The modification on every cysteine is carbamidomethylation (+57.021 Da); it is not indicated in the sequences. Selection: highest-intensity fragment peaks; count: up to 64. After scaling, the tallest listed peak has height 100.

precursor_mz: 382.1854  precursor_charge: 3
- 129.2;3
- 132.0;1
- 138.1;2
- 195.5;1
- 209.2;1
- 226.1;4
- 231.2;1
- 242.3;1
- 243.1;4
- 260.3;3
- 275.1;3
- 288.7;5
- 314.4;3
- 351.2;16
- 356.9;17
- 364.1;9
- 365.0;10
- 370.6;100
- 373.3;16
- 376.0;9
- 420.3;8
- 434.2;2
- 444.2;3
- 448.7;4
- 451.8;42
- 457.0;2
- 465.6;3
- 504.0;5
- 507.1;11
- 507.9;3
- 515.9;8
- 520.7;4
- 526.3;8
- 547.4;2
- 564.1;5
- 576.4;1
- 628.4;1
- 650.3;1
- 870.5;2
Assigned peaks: 275.1: y2 | 576.4: y4 | 288.7: y4(2+) | 370.6: y5(2+) | 451.8: y6(2+) | 515.9: y7(2+) | 243.1: b2 | 373.3: y3-NH3 | 226.1: b2-NH3 | 507.1: y7-H2O(2+) or y7-NH3(2+)
Candidates, best first:
1) NQYYWDKK: confident
Modifications: none
Elemental formula: C54H73N13O15
Error: -0.5 ppm
Bonds covered: 5 of 7
From protein: Uncharacterized protein (NWMN_0860, A0A0H3K7T7)
Position in protein: 228-235
Neutral mass: 1143.534 Da

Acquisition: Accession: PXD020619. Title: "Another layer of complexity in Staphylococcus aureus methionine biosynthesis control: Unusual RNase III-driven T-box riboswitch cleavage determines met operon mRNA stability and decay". This sample is of Staphylococcus aureus subsp. aureus str. Newman origin. The sample: strain: Newman; material: cells; medium: chemically defined medium without methionine; treatment: methionine addition after methionine deprivation; dose: 10 mM methionine. Proteolysis: trypsin. MS2 resolution: low (0.5 m/z tolerance).